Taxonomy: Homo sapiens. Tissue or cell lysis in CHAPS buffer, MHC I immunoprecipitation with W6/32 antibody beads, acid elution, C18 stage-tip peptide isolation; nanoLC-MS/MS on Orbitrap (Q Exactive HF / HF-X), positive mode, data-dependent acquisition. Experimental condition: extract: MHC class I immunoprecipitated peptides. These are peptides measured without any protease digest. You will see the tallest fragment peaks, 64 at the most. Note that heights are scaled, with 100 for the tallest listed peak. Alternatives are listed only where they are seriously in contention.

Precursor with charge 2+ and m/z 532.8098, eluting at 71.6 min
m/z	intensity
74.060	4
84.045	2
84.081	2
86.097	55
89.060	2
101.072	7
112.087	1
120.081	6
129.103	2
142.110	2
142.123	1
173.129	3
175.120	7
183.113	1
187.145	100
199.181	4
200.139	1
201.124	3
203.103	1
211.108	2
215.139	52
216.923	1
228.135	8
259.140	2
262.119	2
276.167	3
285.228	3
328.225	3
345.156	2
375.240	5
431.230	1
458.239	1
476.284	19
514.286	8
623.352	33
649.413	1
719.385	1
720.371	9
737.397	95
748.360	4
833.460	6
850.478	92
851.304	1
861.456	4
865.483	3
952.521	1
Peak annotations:
  175.120 y1
  276.167 y2
  375.240 y3
  476.284 y4
  623.352 y5
  737.397 y6
  850.478 y7
  215.139 b2
  328.225 b3
  259.140 y2-NH3
  719.385 y6-H2O
  720.371 y6-NH3
  833.460 y7-NH3
  74.060 a1
  187.145 a2
  173.129 TV-CO internal
  183.113 TV-H2O internal
  200.139 IN-CO internal
  201.124 TV internal
  228.135 IN internal
  262.119 NF internal
  86.097 imm(L/I)
  112.087 imm(R-NH3)
  120.081 imm(F)
Matches:
* TLINFTVTR (0.99)
Formula: C48H81N13O14; Theoretical neutral mass: 1063.6026 Da; Precursor error: +2.3 ppm; Bond coverage: 7 of 8; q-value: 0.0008; Organism: Homo sapiens; Observed mass: 1063.605 Da